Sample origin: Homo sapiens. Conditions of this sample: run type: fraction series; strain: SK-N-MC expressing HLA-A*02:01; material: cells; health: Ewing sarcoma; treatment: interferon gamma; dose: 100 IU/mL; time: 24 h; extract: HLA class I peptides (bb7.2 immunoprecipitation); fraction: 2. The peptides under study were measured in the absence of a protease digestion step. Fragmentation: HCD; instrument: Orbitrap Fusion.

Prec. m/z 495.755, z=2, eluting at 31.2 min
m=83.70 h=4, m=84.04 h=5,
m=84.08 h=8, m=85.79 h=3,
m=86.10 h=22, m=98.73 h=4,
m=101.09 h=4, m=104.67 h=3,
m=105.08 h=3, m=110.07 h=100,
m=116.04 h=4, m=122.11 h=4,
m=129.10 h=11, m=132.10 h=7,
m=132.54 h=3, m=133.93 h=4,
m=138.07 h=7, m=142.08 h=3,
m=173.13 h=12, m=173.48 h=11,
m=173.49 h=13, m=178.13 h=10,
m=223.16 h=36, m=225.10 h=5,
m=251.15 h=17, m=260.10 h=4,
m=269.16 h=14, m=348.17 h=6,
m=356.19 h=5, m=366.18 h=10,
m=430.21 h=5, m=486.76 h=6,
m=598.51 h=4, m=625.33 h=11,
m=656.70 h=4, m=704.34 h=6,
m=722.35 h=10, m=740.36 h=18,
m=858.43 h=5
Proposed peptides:
1. HIDPTASHI, 99%
Elemental formula: C43H67N13O14
Calculated mass: 989.4930 Da
Backbone bonds with an ion: 5 of 8
Observed mass: 989.495 Da
Residues the ladder does not order: H1-I2, P4-A6
Explained peaks:
86.10,imm L/I
110.07,imm H
132.10,y(1)
223.16,a(2)
225.10,internal-SH
251.15,b(2)
269.16,y(2)
348.17,b(3)-H2O
356.19,y(3)
366.18,b(3)
430.21,b(8)(2+)
625.33,y(6)
704.34,b(7)-H2O
722.35,b(7)
740.36,y(7)